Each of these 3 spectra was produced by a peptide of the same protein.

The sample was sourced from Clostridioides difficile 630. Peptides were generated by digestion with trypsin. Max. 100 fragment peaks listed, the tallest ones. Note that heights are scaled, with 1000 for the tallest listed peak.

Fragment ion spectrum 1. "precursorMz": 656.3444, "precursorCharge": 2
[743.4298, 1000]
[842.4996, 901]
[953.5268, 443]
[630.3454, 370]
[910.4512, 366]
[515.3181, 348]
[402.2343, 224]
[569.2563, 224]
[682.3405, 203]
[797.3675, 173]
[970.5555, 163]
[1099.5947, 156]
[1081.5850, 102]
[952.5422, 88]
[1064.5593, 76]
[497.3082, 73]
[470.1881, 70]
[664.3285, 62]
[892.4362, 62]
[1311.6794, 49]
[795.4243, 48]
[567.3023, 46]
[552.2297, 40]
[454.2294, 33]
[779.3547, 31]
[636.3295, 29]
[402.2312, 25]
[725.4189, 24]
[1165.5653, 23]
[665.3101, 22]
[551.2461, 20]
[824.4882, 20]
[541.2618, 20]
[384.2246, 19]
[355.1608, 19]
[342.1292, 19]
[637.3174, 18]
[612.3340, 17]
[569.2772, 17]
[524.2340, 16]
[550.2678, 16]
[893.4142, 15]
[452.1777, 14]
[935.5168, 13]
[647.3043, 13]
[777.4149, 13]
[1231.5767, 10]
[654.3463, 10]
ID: DPEQVIDIPASK - 0.99
Labelled peaks: {"b3": 342.13, "int. PEQ": 355.16, "y4-H2O": 384.22, "y4": 402.23, "b4-H2O": 452.18, "int. PEQV": 454.23, "b4": 470.19, "y5-H2O": 497.31, "y5": 515.32, "a5": 541.26, "b5-H2O": 551.25, "b5-NH3": 552.23, "b5": 569.26, "y6-H2O": 612.33, "y6": 630.35, "a6": 654.35, "b6-H2O": 664.33, "b6-NH3": 665.31, "b6": 682.34, "y7-H2O": 725.42, "y7": 743.43, "b7-H2O": 779.35, "b7": 797.37, "y8-H2O": 824.49, "y8": 842.50, "b8-H2O": 892.44, "b8": 910.45, "y9-H2O": 952.54, "y9-NH3": 953.53, "y9": 970.56, "y10-H2O": 1081.59, "y10": 1099.59, "b11": 1165.57, "prec": 1311.68}

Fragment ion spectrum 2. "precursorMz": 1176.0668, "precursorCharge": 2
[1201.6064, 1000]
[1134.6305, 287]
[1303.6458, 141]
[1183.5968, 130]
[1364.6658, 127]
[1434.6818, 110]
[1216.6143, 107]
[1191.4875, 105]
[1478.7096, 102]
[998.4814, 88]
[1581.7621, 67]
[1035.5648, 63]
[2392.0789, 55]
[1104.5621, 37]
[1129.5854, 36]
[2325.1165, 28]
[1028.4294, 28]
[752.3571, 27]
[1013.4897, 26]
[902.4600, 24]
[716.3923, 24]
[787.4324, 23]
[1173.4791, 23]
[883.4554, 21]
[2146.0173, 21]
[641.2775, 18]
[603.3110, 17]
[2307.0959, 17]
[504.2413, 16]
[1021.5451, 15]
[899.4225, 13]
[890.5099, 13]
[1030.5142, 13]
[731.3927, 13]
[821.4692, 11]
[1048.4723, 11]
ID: EAEAALNAFMSSVQDALVNNEK - 0.99
Labelled peaks: {"y4": 504.24, "y5": 603.31, "y6": 716.39, "b8-H2O": 752.36, "y7": 787.43, "b9-H2O": 899.42, "y8": 902.46, "y9-NH3": 1013.49, "y9": 1030.51, "b10": 1048.47, "y10": 1129.59, "y11": 1216.61, "y12": 1303.65, "y13": 1434.68, "y14": 1581.76}

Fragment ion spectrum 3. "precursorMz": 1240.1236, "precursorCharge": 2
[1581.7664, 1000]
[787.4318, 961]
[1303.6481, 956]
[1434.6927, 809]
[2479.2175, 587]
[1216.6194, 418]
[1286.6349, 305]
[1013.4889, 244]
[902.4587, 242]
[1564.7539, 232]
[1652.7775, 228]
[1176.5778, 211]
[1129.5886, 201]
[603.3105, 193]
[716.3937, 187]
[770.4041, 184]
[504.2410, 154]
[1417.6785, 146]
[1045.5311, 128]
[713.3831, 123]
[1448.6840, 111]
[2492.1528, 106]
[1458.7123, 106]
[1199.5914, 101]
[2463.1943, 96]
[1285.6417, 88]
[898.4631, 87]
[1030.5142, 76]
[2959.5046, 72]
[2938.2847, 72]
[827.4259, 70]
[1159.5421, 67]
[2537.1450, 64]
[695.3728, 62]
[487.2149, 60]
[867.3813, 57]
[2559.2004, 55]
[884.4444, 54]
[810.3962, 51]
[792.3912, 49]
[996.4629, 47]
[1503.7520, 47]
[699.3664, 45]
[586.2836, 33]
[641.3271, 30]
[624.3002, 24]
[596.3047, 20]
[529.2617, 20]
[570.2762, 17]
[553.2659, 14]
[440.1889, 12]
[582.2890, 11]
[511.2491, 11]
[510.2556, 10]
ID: KEAEAALNAFMSSVQDALVNNEK - 0.99
Labelled peaks: {"y4-NH3": 487.21, "y4": 504.24, "b5-H2O": 511.25, "b5": 529.26, "b6-H2O": 582.29, "y5-NH3": 586.28, "y5": 603.31, "b7-H2O": 695.37, "y6-NH3": 699.37, "b7": 713.38, "y6": 716.39, "y7-NH3": 770.40, "y7": 787.43, "b8-NH3": 810.40, "b8": 827.43, "y8-H2O": 884.44, "b9": 898.46, "y8": 902.46, "y9-NH3": 1013.49, "y9": 1030.51, "b10": 1045.53, "y10": 1129.59, "b11-NH3": 1159.54, "b11": 1176.58, "y11-NH3": 1199.59, "y11": 1216.62, "y12-H2O": 1285.64, "y12": 1303.65, "y13": 1434.69, "y14": 1581.77, "prec": 2479.22}

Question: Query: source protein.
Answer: Non-specific DNA-binding protein HBsu signal recognition particle-like (SRP) component (hupA, Q180Z4).

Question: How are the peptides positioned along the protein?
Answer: KEAEAALNAFMSSVQDALVNNEK (19-41), EAEAALNAFMSSVQDALVNNEK (20-41), DPEQVIDIPASK (65-76).

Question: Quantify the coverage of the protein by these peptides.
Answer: Coverage: 35 of 92 residues, 38%.